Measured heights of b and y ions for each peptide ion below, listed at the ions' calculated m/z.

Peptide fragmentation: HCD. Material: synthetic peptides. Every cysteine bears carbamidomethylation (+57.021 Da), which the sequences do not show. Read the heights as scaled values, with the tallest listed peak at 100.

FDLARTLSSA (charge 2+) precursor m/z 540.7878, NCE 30
177.087: 59 y2+
263.103: 58 b2+
264.119: 14 y3+
352.690: 2 b6++
376.187: 10 b3+
409.232: 3 b7++
409.740: 6 y8++
452.748: 3 b8++
478.251: 4 y5+
603.325: 9 b5+
634.352: 19 y6+
704.373: 12 b6+
705.389: 63 y7+
817.457: 38 b7+
818.473: 100 y8+
904.489: 40 b8+
933.500: 49 y9+
991.521: 9 b9+

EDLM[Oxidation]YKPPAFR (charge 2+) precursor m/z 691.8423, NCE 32
175.119: 6 y1+
245.077: 8 b2+
294.169: 1 y5++
322.187: 1 y2+
358.161: 11 b3+
393.224: 1 y3+
490.277: 7 y4+
505.196: 9 b4+
513.266: 8 y8++
569.807: 11 y9++
587.330: 100 y5+
627.321: 2 y10++
668.260: 3 b5+
715.425: 21 y6+
878.488: 23 y7+
1025.524: 2 y8+

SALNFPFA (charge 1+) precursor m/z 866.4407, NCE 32
159.076: 10 b2+
237.123: 20 y2+
272.160: 20 b3+
334.176: 100 y3+
386.203: 32 b4+
481.245: 24 y4+
533.272: 37 b5+

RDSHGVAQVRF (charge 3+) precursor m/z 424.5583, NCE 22
166.086: 4 y1+
248.617: 56 b4++
272.135: 15 b2+
275.161: 2 y4++
277.128: 100 b5++
310.679: 7 y5++
322.187: 4 y2+
326.662: 81 b6++
359.167: 4 b3+
360.214: 3 y6++
362.180: 33 b7++
388.724: 5 y7++
421.256: 16 y3+
426.210: 17 b8++
457.254: 2 y8++
475.744: 3 b9++
496.226: 22 b4+
500.770: 20 y9++
549.314: 30 y4+
553.248: 23 b5+
620.352: 95 y5+
652.316: 3 b6+
719.420: 13 y6+
723.353: 2 b7+
776.441: 27 y7+

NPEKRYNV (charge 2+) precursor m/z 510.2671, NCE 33
118.086: 2 y1+
212.103: 7 b2+
232.129: 3 y2+
340.198: 2 y5++
341.146: 4 b3+
394.706: 8 b6++
404.719: 5 y6++
451.728: 5 b7++
453.246: 100 y7++
551.294: 12 y4+
679.389: 35 y5+
788.405: 3 b6+
808.431: 28 y6+
905.484: 15 y7+